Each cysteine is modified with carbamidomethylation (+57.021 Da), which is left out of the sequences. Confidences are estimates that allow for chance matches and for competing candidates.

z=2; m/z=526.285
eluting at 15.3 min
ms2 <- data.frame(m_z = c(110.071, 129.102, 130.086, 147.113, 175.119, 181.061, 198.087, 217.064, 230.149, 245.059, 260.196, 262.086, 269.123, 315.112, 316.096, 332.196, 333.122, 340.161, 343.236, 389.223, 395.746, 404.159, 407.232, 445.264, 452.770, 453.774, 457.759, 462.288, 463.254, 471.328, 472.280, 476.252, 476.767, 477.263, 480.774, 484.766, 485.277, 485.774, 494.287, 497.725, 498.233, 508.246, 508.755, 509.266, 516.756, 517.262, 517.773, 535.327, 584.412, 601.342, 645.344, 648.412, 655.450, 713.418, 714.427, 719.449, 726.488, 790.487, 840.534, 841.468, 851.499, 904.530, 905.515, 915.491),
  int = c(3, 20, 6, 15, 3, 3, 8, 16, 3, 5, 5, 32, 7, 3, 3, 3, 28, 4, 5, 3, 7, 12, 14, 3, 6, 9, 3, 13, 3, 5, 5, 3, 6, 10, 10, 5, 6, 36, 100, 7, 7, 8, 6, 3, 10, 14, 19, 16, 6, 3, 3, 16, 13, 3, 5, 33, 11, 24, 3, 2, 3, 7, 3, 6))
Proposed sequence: M[+15.9949]NAAIKM[+15.9949]LK (0.99)
PTMs: oxidation on M1 and oxidation on M7 | Chemical formula: C44H82N12O13S2 | Explained intensity: 67% | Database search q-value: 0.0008
Fragment matches: [(494.287, "parent-CH4SO^2+"), (719.449, "y6"), (262.086, "b2"), (333.122, "b3"), (790.487, "y7"), (129.102, "y1-H2O"), (517.773, "parent-NH3^2+"), (648.412, "y5"), (535.327, "y4"), (147.113, "y1"), (407.232, "y3"), (655.450, "y6-CH4SO"), (404.159, "b4"), (726.488, "y7-CH4SO"), (198.087, "b2-CH4SO"), (269.123, "b3-CH4SO"), (904.530, "y8"), (395.746, "y7^2+"), (584.412, "y5-CH4SO"), (130.086, "y1-NH3"), (452.770, "y8^2+"), (471.328, "y4-CH4SO"), (260.196, "y2"), (245.059, "b2-NH3"), (343.236, "y3-CH4SO"), (340.161, "b4-CH4SO"), (316.096, "b3-NH3"), (840.534, "y8-CH4SO"), (389.223, "y3-H2O"), (315.112, "b3-H2O"), (645.344, "b6"), (841.468, "b8-CH4SO")]

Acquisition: Recorded for this sample: run type: standard; material: synthetic tryptic peptide pool. Peptides were fragmented with HCD and the spectra were recorded on Orbitrap Fusion ETD. Source: synthetic peptides.